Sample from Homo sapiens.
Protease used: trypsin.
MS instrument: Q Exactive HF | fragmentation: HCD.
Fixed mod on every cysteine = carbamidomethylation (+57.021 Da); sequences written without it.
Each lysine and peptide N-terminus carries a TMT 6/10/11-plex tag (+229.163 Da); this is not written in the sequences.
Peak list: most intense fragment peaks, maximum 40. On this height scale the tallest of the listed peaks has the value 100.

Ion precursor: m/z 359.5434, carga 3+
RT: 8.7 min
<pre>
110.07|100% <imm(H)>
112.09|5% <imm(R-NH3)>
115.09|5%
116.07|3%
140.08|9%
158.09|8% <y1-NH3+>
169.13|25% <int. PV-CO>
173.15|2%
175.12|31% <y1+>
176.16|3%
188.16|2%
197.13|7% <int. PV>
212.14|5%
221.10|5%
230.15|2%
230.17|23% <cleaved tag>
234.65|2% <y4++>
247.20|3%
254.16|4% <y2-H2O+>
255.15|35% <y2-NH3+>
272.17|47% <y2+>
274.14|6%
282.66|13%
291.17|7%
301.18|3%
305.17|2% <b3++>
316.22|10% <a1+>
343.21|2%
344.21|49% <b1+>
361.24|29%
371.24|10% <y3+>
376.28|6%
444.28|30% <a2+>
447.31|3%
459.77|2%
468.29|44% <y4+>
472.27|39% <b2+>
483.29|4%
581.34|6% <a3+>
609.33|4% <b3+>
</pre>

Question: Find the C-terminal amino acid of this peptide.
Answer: That is arginine (R).

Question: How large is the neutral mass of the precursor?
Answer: From (m/z − 1.00728) × 3 we get 1075.608 Da.

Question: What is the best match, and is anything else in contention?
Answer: NQHPVPR (high)

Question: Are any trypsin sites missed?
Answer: Zero.

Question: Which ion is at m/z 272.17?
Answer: For m/z 272.17, the assignment is y2+: the last 2 residues (PR), charge 1+.

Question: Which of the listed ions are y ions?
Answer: y1, y2, y3 and y4.